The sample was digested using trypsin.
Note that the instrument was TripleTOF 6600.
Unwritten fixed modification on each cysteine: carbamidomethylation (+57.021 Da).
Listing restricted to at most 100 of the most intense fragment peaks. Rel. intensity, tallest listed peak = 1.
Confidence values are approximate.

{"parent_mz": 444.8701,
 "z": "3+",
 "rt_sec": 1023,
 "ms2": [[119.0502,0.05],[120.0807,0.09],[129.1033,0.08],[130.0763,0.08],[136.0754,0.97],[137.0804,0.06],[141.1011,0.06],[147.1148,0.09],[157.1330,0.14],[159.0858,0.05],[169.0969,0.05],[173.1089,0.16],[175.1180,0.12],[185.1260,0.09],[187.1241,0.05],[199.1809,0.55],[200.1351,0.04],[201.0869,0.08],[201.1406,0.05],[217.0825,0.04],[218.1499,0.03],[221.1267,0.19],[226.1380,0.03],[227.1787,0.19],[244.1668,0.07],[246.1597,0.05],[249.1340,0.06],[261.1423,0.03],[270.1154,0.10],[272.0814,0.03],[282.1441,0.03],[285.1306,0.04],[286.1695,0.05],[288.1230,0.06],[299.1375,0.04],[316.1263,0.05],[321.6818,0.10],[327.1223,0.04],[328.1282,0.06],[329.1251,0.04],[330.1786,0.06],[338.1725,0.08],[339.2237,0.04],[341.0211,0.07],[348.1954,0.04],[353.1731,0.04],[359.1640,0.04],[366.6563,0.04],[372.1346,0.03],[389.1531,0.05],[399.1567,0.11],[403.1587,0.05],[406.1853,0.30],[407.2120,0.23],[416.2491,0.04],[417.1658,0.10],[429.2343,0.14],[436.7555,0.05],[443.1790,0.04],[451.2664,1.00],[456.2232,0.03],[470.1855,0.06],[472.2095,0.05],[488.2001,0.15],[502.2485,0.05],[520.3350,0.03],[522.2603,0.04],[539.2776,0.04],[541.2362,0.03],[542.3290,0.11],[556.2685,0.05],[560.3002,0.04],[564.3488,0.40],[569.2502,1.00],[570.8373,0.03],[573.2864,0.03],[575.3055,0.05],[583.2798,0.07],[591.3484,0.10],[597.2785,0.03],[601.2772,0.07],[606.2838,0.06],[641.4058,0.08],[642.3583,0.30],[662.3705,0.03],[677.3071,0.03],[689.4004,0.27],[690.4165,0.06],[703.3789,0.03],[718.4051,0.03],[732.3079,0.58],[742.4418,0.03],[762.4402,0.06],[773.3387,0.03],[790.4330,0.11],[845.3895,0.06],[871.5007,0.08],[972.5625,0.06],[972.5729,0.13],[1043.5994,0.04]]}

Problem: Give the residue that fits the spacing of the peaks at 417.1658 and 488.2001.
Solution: The gap is 71.0343, which matches alanine (A), residue mass 71.0371.

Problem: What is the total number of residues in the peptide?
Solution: A total of 11 residues.

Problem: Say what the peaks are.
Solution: 175.1180 y1 +R, 246.1597 y2 +A, 406.1853 y3 +C, 569.2502 y4 +Y, 285.1306 y4++, 732.3079 y5 +Y, 366.6563 y5++, 845.3895 y6 +I, 201.0869 b2 +AE, 417.1658 b4 +DT, 488.2001 b5 +A, 601.2772 b6 +I, 389.1531 y3-NH3, 399.1567 b4-H2O, 470.1855 b5-H2O, 583.2798 b6-H2O, 288.1230 a3, 573.2864 a6, 136.0754 Imm-Y, 137.0804 Imm-Y M+1

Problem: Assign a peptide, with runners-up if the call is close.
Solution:
  AEDTAIYYCAR (confident)

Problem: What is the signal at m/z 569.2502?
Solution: The identity of the m/z 569.2502 peak is y4: the last 4 residues (YCAR), charge 1+.